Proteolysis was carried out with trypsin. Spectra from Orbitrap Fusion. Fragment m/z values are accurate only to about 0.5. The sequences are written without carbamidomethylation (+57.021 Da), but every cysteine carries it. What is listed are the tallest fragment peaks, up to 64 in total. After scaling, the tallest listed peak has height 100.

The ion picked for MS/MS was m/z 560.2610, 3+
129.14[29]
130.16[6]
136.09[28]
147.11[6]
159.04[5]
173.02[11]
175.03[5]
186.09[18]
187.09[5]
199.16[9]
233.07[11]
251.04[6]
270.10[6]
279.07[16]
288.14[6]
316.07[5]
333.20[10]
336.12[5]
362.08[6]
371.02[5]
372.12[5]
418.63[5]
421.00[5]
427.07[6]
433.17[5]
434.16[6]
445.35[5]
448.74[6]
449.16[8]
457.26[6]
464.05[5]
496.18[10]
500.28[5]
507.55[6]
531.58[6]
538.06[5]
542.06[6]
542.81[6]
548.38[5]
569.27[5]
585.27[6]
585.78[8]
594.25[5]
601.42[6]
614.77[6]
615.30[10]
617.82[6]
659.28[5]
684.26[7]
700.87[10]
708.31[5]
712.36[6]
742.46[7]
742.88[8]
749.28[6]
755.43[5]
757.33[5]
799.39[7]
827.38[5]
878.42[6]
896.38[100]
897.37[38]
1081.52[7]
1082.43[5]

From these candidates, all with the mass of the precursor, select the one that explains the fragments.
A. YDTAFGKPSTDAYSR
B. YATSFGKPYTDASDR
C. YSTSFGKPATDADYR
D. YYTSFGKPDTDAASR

Result: A, YDTAFGKPSTDAYSR.

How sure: 0.99
Fragment assignments: 175.03 (y1), 496.18 (y4), 712.36 (y6), 799.39 (y7), 896.38 (y8), 449.16 (y8²⁺), 1081.52 (y10), 615.30 (y11²⁺), 700.87 (y13²⁺), 279.07 (b2), 594.25 (y5-NH3), 878.42 (y8-H2O), 362.08 (b3-H2O), 433.17 (b4-H2O), 251.04 (a2), 136.09 (Y immonium), 897.37 (y8 13C), 1082.43 (y10 13C)